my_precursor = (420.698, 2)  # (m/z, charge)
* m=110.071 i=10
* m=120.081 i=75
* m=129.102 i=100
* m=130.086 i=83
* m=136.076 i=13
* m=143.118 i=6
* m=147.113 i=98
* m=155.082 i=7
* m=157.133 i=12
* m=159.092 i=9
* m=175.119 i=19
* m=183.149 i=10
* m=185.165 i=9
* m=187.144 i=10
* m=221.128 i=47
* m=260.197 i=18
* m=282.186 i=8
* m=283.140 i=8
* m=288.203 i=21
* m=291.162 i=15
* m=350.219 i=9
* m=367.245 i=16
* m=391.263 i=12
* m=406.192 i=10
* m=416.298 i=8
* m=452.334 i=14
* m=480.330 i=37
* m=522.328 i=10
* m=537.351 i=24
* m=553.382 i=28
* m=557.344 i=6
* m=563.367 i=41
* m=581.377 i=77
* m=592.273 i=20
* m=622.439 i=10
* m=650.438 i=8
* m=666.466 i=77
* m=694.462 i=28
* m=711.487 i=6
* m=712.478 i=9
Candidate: TFWDGSK
Conf.: 99%
Mods: none; Calculated mass: 839.3814 Da; Explained intensity: 44%; Cleavages seen: 4 of 6; From protein: Cyclase associated actin cytoskeleton regulatory protein 2 (CAP2, A0A5F9CMK0); Precursor neutral mass: 839.381 Da
Marked peaks: [(129.102, "y1-H2O"), (147.113, "y1"), (130.086, "y1-NH3"), (120.081, "imm. F"), (221.128, "a2"), (592.273, "y5"), (291.162, "y3"), (406.192, "y4"), (159.092, "imm. W")]

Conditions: Organism: Oryctolagus cuniculus. The sample: material: brain-derived extracellular vesicles. The enzyme used for digestion was trypsin. MS used: Orbitrap Exploris 240.